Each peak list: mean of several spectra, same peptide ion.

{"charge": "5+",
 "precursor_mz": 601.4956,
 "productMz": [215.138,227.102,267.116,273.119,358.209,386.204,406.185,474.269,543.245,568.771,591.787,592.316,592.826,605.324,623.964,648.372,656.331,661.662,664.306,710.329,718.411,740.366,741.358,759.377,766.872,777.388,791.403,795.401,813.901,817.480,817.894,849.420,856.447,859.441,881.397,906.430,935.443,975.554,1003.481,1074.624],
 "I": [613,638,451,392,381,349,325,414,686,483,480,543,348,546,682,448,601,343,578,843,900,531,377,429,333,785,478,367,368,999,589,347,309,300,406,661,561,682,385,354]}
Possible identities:
1. ELTNHSLPEIGDAFGGRDHTTVLHAC(cam)R [probable]
PTMs: carbamidomethylation on C26
Formula: C127H199N41O42S
Monoisotopic mass: 3002.4417 Da
Explained intensity: 37%
Cleavages seen: 10 of 26
Organism: Escherichia coli
Annotation:
y3	406.185
y4	543.245
y5	656.331
y7	856.447
y13++	740.366
y14++	813.901
y15++	849.420
y17++	935.443
y17+++	623.964
y18+++	661.662
b7	795.401
b6-H2O	664.306
b7-H2O	777.388
b9-H2O	1003.481
a2	215.138

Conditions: In terms of species, the sample is from Escherichia coli. Peptide fragmentation: HCD.